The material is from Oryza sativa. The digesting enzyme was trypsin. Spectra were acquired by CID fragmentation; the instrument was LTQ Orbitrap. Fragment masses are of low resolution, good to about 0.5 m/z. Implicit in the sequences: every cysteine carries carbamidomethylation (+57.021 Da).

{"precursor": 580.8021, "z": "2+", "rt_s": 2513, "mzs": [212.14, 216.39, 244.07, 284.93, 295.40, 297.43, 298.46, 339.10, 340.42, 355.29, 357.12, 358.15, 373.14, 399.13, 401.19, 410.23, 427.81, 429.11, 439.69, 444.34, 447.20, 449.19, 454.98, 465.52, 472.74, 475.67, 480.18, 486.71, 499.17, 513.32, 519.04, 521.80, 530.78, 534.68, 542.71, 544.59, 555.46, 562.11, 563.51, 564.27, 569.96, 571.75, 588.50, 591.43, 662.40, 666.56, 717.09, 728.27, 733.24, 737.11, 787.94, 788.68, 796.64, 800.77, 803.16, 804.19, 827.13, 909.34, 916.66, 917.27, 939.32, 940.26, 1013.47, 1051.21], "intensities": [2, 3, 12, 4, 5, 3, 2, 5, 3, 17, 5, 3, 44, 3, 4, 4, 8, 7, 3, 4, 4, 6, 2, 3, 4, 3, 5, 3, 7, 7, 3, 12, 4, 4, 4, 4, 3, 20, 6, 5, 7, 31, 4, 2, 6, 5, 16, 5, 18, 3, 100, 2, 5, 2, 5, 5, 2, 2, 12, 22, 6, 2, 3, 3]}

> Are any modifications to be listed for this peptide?
Yep: acetylation on the N-terminus.

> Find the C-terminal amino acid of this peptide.
K = lysine.

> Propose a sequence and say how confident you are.
(ac)-AAATAAAFAEPK (0.99)

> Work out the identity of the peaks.
244.07 -> y(2), 373.14 -> y(3), 733.24 -> y(7), 804.19 -> y(8), 357.12 -> b(4), 499.17 -> b(6), 717.09 -> b(8), 787.94 -> b(9), 917.27 -> b(10), 339.10 -> b(4)-18, 571.75 -> precursor-18^2+

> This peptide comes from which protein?
NEDD8-activating enzyme E1 regulatory subunit (OJ1754_E06.18, Q0DMA7), residues 2 to 13.